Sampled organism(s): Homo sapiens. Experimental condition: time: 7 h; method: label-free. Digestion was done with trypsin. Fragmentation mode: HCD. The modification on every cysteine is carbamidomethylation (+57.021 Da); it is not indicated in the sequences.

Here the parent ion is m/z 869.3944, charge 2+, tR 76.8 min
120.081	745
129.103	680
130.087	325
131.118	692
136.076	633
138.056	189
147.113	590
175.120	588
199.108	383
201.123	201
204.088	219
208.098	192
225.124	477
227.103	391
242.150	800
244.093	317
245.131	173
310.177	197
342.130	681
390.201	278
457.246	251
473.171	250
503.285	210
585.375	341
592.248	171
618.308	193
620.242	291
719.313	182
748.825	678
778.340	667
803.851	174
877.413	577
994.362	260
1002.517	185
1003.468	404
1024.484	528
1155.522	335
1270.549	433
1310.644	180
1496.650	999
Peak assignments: y1 at 147.113, y3 at 390.201, y4 at 503.285, y5 at 618.308, y6 at 778.340, y7 at 877.413, y8 at 1024.484, y9 at 1155.522, y10 at 1270.549, y12 at 1496.650, y12++ at 748.825, b2 at 242.150, y1-H2O at 129.103, y1-NH3 at 130.087, y13-H2O++ at 803.851, b2-NH3 at 225.124, internal PE-CO at 199.108, internal PE at 227.103, internal NE at 244.093, internal PED at 342.130, internal PEDM at 473.171, internal PEDMF at 620.242, internal PEDMFV at 719.313, imm(F) at 120.081
Top candidate: IQPEDMFVCDINEK
Confidence: 0.90
Runners-up: -
Chemical formula: C74H116N18O26S2 | Backbone bonds with an ion: 10 of 13 | Observed mass: 1736.774 Da | Residues whose order the peaks leave open: I1-Q2, P3-E4, N12-E13